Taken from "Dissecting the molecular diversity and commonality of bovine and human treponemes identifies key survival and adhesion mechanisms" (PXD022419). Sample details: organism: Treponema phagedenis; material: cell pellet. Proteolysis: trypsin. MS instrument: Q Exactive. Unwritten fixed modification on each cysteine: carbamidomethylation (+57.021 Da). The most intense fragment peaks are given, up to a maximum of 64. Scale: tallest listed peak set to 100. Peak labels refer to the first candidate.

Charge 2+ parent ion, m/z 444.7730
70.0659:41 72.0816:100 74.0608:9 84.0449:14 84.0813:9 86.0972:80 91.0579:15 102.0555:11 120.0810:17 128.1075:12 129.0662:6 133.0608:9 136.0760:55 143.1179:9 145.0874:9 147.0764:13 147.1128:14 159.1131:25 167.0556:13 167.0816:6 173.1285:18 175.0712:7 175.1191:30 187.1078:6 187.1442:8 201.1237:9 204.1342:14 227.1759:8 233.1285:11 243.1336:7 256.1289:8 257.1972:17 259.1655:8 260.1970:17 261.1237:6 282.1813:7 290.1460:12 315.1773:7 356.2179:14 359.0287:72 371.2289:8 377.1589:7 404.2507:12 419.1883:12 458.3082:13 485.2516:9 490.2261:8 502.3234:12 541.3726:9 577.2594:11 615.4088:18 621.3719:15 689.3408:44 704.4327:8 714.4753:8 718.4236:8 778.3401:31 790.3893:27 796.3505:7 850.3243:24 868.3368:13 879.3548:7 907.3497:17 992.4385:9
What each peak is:
V immonium	72.08
E-18 immonium	84.04
K-17 immonium	84.08
L/I immonium	86.10
E immonium	102.06
a2	147.08
y1	147.11
b2	175.07
b3-18	256.13
y2	260.20
internal LLE	356.22
y3-18	371.23
y4	502.32
y5	615.41
y6	714.48
Sequences that fit:
* SSVLLEIK (high)
Molecular formula: C40H73N9O13; Calculated monoisotopic mass: 887.5328 Da; Share of listed intensity explained: 31%; Protein match: 3-hydroxybutyryl-CoA dehydratase (crt, A0A0B7GTK2); Location: 2-9; Measured neutral mass: 887.531 Da; Stretches of unproven order: L5-E6